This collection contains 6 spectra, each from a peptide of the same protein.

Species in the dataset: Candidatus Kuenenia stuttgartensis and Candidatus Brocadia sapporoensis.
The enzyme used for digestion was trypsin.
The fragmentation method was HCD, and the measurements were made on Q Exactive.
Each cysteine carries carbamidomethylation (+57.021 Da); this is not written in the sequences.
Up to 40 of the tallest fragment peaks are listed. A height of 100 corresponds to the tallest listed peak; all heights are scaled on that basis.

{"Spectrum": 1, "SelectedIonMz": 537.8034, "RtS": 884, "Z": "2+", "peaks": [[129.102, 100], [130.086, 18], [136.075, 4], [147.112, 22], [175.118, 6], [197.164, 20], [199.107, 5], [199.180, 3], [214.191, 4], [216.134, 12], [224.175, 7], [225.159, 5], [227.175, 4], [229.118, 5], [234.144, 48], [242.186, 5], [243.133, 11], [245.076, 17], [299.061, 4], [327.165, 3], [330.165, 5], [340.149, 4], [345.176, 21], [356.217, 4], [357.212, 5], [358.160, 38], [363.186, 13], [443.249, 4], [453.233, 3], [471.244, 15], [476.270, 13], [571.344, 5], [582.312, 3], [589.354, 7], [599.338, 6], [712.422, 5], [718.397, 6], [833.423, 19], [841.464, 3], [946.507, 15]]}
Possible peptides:
1. KLDELLESK [0.99]
Fragment assignments: 147.112 -> y1 +K, 234.144 -> y2 +S, 363.186 -> y3 +E, 476.270 -> y4 +L, 589.354 -> y5 +L, 718.397 -> y6 +E, 833.423 -> y7 +D, 946.507 -> y8 +L, 242.186 -> b2 +KL, 357.212 -> b3 +D, 599.338 -> b5 +EL, 712.422 -> b6 +L, 841.464 -> b7 +E, 129.102 -> y1-H2O, 130.086 -> y1-NH3, 216.134 -> y2-H2O, 345.176 -> y3-H2O, 571.344 -> y5-H2O, 224.175 -> b2-H2O, 225.159 -> b2-NH3, 582.312 -> b5-NH3, 214.191 -> a2, 199.180 -> int LL-CO, 227.175 -> int LL, 229.118 -> int LD, 243.133 -> int EL, 245.076 -> int DE, 330.165 -> int LES, 340.149 -> int LDE-H2O, 356.217 -> int ELL, 358.160 -> int LDE, 443.249 -> int LLES, 471.244 -> int LDEL

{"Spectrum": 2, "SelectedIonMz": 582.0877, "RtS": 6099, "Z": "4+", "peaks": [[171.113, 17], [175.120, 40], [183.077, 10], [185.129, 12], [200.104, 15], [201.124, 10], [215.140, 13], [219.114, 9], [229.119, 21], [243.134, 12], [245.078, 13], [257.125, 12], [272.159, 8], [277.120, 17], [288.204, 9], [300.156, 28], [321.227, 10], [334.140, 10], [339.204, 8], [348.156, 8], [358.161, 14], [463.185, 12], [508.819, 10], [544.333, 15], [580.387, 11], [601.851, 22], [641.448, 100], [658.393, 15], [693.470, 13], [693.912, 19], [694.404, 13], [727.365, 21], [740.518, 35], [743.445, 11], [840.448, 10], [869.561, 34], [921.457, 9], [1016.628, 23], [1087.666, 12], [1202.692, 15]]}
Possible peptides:
1. AQGILDEIVALDAFEVPIKKR [0.99]
Fragment assignments: 175.120 -> y1 +R, 641.448 -> y5, 321.227 -> y5^2, 740.518 -> y6 +V, 869.561 -> y7 +E, 1016.628 -> y8 +F, 508.819 -> y8^2, 1087.666 -> y9 +A, 544.333 -> y9^2, 1202.692 -> y10 +D, 601.851 -> y10^2, 658.393 -> y11^2 +L, 693.912 -> y12^2 +A, 743.445 -> y13^2 +V, 200.104 -> b2 +AQ, 257.125 -> b3 +G, 727.365 -> b7, 840.448 -> b8 +I, 183.077 -> b2-NH3, 171.113 -> int GI, 185.129 -> int AL, 201.124 -> int LD-CO, 215.140 -> int EI-CO, 219.114 -> int AF, 229.119 -> int LD, 243.134 -> int EI, 245.078 -> int DE, 277.120 -> int FE, 300.156 -> int ALD, 334.140 -> int DAF, 348.156 -> int AFE, 358.161 -> int LDE, 463.185 -> int DAFE

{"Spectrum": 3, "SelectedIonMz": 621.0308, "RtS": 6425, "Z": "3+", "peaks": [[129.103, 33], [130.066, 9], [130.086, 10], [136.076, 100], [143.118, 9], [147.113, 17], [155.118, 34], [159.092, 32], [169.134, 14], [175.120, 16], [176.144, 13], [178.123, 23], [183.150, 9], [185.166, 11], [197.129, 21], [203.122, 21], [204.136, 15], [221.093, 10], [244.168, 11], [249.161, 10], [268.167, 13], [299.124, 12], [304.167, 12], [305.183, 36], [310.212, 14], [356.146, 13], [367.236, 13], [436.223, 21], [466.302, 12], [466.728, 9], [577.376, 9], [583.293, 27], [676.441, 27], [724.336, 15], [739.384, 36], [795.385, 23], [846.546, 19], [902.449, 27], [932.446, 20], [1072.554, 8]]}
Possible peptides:
1. VPVIGPILGLYGVFMTGK [0.99]
Fragment assignments: 147.113 -> y1 +K, 204.136 -> y2 +G, 305.183 -> y3 +T, 436.223 -> y4 +M, 583.293 -> y5 +F, 739.384 -> y7 +GV, 902.449 -> y8 +Y, 1072.554 -> y10 +GL, 197.129 -> b2 +VP, 466.302 -> b5 +VIG, 676.441 -> b7 +PI, 846.546 -> b9 +LG, 129.103 -> y1-H2O, 130.086 -> y1-NH3, 169.134 -> a2, 221.093 -> int YG, 268.167 -> int IGP, 304.167 -> int GVF, 310.212 -> int PVI, 367.236 -> int PVIG, 577.376 -> int PVIGPI, 136.076 -> Imm-Y

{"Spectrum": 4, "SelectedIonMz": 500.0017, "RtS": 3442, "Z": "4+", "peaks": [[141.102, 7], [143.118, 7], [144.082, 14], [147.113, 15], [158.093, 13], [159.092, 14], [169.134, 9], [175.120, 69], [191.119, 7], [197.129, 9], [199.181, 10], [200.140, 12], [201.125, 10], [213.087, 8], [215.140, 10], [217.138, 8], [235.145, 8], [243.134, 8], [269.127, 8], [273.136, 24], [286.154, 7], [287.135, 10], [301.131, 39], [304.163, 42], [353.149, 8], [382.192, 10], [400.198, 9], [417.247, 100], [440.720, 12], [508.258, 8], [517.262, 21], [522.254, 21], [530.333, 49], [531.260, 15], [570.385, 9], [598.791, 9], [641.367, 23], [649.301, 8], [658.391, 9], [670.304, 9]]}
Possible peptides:
1. HYVKPDGTYYDQLLER [0.99]
Fragment assignments: 175.120 -> y1 +R, 304.163 -> y2 +E, 417.247 -> y3 +L, 530.333 -> y4 +L, 658.391 -> y5 +Q, 301.131 -> b2 +HY, 400.198 -> b3 +V, 531.260 -> b9^2, 670.304 -> b11^2 +YD, 158.093 -> y1-NH3, 286.154 -> y2-H2O, 287.135 -> y2-NH3, 641.367 -> y5-NH3, 382.192 -> b3-H2O, 440.720 -> b8-H2O^2, 522.254 -> b9-H2O^2, 273.136 -> a2, 213.087 -> int PD, 215.140 -> int LE-CO, 243.134 -> int LE

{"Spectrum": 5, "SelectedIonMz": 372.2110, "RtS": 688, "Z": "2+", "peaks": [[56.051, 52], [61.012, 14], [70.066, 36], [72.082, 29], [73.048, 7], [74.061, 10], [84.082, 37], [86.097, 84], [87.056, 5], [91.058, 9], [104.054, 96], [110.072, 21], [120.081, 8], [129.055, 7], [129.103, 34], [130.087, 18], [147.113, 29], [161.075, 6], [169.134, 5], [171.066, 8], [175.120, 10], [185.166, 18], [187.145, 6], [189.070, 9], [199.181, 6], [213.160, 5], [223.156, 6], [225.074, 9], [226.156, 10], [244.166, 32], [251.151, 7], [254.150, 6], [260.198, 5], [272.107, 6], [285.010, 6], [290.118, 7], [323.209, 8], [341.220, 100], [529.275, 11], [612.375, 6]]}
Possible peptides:
1. MGTIPPK [0.99]
Fragment assignments: 147.113 -> y1 +K, 244.166 -> y2 +P, 341.220 -> y3 +P, 612.375 -> y6 +GTI, 189.070 -> b2 +MG, 290.118 -> b3 +T, 129.103 -> y1-H2O, 130.087 -> y1-NH3, 226.156 -> y2-H2O, 323.209 -> y3-H2O, 272.107 -> b3-H2O, 161.075 -> a2, 70.066 -> Imm-P, 74.061 -> Imm-T, 84.082 -> Imm-K-NH3, 86.097 -> Imm-L/I, 104.054 -> Imm-M

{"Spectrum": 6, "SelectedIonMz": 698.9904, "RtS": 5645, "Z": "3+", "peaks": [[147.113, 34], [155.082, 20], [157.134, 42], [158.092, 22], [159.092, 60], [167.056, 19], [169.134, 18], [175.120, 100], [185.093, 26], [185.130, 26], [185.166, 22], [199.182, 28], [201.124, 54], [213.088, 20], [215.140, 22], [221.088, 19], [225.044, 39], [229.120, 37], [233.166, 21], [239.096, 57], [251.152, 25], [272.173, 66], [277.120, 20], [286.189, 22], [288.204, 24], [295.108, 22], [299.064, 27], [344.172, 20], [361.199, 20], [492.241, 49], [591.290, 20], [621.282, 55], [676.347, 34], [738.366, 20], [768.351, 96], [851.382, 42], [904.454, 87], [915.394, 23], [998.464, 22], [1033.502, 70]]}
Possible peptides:
1. LYRENLDEFM[Oxidation]FEMWR [0.99]
Fragment assignments: 175.120 -> y1 +R, 361.199 -> y2 +W, 492.241 -> y3 +M, 621.282 -> y4 +E, 768.351 -> y5 +F, 915.394 -> y6 +M[Oxidation], 676.347 -> b5, 904.454 -> b7 +LD, 1033.502 -> b8 +E, 158.092 -> y1-NH3, 344.172 -> y2-NH3, 998.464 -> y7-CH4SO, 201.124 -> int LD-CO, 229.120 -> int LD, 277.120 -> int EF, 159.092 -> Imm-W

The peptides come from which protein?
Putative hydroxylamine oxidoreductase hao (hao, Q1Q5N7, Kuenenia stuttgartiensis).

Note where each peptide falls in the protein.
HYVKPDGTYYDQLLER (90-105), MGTIPPK (333-339), LYRENLDEFMFEMWR (392-406), AQGILDEIVALDAFEVPIKKR (411-431), VPVIGPILGLYGVFMTGK (464-481), KLDELLESK (541-549).

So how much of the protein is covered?
The protein has 584 residues and they cover 86 of them (15%).